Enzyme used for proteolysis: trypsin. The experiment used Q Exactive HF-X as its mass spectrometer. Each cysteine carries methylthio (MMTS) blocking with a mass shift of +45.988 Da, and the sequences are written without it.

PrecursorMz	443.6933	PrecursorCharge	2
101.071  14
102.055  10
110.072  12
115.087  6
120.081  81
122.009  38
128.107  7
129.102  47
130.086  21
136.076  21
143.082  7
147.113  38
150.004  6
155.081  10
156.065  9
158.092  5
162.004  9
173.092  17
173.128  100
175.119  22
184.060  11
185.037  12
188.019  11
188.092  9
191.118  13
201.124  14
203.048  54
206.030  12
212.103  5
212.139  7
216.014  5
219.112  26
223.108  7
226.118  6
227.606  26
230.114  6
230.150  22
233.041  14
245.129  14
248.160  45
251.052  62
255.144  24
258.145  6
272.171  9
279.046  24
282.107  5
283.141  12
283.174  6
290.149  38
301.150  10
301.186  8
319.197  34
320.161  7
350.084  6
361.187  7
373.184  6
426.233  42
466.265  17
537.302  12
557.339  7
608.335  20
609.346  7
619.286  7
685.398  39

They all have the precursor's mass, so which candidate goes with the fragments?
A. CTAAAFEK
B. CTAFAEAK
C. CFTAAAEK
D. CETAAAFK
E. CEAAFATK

Candidate E, CEAAFATK. Matched b and y fragment ions: 2 for A, 2 for B, 1 for C, 3 for D and 8 for E.

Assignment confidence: 0.99
Annotation: y1 +K 147.113, y2 +T 248.160, y3 +A 319.197, y4 +F 466.265, y5 +A 537.302, y6 +A 608.335, b2 +CE 279.046, b3 +A 350.084, y1-H2O 129.102, y1-NH3 130.086, y2-H2O 230.150, y3-H2O 301.186, a1 122.009, a2 251.052, AAF internal 290.149, FAT internal 320.161, AAFA internal 361.187, E immonium 102.055, F immonium 120.081